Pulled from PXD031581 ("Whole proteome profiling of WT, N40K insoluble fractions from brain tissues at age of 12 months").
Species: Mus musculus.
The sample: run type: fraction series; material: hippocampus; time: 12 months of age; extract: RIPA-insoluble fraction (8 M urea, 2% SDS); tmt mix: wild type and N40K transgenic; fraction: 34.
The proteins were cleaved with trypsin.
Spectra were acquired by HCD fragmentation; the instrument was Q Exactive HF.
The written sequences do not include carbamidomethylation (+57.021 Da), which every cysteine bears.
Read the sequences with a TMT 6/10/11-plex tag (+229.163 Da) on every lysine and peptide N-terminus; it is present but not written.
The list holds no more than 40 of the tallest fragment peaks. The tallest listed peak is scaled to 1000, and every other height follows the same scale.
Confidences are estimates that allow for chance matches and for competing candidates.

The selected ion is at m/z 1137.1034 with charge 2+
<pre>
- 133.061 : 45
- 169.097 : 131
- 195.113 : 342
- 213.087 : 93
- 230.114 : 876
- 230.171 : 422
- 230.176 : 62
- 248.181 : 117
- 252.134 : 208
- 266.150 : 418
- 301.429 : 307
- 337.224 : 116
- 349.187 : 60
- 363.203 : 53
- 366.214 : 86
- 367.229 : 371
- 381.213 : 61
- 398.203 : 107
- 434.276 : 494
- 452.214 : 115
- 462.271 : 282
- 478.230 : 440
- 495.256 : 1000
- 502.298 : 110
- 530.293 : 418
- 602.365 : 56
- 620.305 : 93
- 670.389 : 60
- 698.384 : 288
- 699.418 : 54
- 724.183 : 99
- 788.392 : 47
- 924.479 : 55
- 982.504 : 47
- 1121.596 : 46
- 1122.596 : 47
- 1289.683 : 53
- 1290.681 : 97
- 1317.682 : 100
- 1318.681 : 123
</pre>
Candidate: HYPAPEGPAPAPPGPLPPAPN
How sure: 0.90
Precursor error: +3.5 ppm; Explained intensity: 77%; Bonds covered: 9 of 20; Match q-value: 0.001; Source protein: IQ motif and SEC7 domain-containing protein 2 (Iqsec2, Q5DU25); Position in protein: 637-657; Species: Mus musculus; Termini: one end was not made by the enzyme; Order not shown by the fragments: P3-A4, P5-E6, G7-A11, P12-L16, P18-A19
Peak assignments: 133.061 = y1; 169.097 = int. PA; 195.113 = int. PP; 213.087 = y2-NH3; 230.114 = y2; 230.171 = whole tag; 252.134 = int. PPG; 266.150 = int. PAP; 349.187 = int. PPGP; 363.203 = int. PAPP; 367.229 = b1; 398.203 = y4; 452.214 = int. PAPEG; 462.271 = int. PPGPL; 478.230 = y5-NH3; 495.256 = y5; 502.298 = a2; 530.293 = b2; 670.389 = a4; 698.384 = b4; 924.479 = b6; 1289.683 = a11; 1317.682 = b11; 1318.681 = b11 iso1